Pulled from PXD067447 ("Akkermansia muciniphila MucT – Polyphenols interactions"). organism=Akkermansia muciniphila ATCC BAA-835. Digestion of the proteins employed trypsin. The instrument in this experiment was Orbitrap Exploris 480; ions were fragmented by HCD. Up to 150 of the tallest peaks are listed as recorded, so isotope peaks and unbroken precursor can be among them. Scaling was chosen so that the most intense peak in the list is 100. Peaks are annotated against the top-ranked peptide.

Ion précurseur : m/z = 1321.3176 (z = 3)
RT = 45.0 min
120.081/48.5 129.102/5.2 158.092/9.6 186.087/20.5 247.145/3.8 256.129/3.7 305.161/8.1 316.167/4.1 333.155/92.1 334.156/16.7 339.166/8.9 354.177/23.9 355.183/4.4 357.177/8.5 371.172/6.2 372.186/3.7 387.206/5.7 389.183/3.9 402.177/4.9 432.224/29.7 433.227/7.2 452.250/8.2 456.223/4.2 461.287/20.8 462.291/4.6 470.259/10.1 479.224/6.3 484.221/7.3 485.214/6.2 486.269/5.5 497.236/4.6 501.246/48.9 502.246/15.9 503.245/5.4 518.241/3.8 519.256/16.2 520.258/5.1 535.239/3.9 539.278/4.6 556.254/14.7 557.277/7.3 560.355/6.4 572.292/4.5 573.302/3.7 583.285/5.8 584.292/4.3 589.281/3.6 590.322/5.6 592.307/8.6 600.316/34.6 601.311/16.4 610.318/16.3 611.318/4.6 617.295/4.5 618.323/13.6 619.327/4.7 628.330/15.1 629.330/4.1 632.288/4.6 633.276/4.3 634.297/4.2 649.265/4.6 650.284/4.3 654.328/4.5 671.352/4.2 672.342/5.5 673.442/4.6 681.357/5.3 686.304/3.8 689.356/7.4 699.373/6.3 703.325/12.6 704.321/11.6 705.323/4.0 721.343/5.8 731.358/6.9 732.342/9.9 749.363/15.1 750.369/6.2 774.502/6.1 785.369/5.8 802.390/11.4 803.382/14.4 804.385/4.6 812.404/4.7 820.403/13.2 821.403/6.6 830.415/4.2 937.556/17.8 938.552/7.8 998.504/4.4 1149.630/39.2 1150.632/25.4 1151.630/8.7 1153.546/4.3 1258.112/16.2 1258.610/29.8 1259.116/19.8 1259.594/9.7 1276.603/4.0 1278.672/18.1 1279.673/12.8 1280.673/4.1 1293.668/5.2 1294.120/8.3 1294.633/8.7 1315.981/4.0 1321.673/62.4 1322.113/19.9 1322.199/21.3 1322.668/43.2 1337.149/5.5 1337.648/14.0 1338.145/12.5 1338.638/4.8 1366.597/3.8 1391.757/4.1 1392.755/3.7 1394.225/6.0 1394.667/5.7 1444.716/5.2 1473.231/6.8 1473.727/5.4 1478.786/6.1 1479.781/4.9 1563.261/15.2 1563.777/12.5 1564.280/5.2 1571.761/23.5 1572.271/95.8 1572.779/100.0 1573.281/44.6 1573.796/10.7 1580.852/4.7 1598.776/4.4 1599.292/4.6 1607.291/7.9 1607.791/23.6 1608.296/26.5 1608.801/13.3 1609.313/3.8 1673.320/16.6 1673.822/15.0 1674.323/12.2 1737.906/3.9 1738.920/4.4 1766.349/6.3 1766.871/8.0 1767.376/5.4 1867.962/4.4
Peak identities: [(120.081, "immonium F"), (129.102, "y1-18"), (158.092, "a2"), (186.087, "b2"), (247.145, "int FV"), (256.129, "int PTG"), (305.161, "a3"), (316.167, "y2-17"), (333.155, "b3"), (334.156, "b3 M+1"), (357.177, "int PTGT"), (371.172, "int PLGC"), (389.183, "int SVMA"), (432.224, "b4"), (433.227, "b4 M+1"), (461.287, "y3"), (462.291, "y3 M+1"), (470.259, "int PTGTI"), (501.246, "b5-18"), (502.246, "b5-18 M+1"), (503.245, "b5-18 M+2"), (519.256, "b5"), (520.258, "b5 M+1"), (560.355, "y4"), (600.316, "b6-18"), (618.323, "b6"), (619.327, "b6 M+1"), (649.265, "int PLGCYD"), (673.442, "y5"), (731.358, "b7-18"), (732.342, "b7-17"), (749.363, "b7"), (750.369, "b7 M+1"), (802.390, "b8-18"), (803.382, "b8-17"), (804.385, "b8-17 M+1"), (820.403, "b8"), (821.403, "b8 M+1"), (937.556, "y7"), (938.552, "y7 M+1"), (1149.630, "y9"), (1150.632, "y9 M+1"), (1151.630, "y9 M+2"), (1258.112, "y22(2+)"), (1258.610, "y22(2+) M+1"), (1259.116, "y22(2+) M+2"), (1278.672, "y10"), (1279.673, "y10 M+1"), (1280.673, "y10 M+2"), (1337.149, "y24(2+)"), (1337.648, "y24(2+) M+1"), (1338.145, "y24(2+) M+2"), (1338.638, "y24(2+) M+3"), (1391.757, "y11"), (1392.755, "y11 M+1"), (1478.786, "y12"), (1479.781, "y12 M+1"), (1563.261, "y29-17(2+)"), (1571.761, "y29(2+)"), (1598.776, "y30-17(2+)"), (1607.291, "y30(2+)"), (1607.791, "y30(2+) M+1"), (1608.296, "y30(2+) M+2"), (1608.801, "y30(2+) M+3"), (1737.906, "y15"), (1738.920, "y15 M+1")]
Assignment: NAFVSVMAPTGTISAPLGCYDEGTTSIEPDYTLVKWK (99%)
Precursor error: +3.6 ppm; Explained intensity: 50%; Cleavages seen: 18 of 36; Taxon: Akkermansia muciniphila; Neutral mass: 3960.931 Da; Order taken from the database: N1-A2, P9-I13, S14-A15, P16-E22, G23-T25, P29-D30, Y31-T32, K35-K37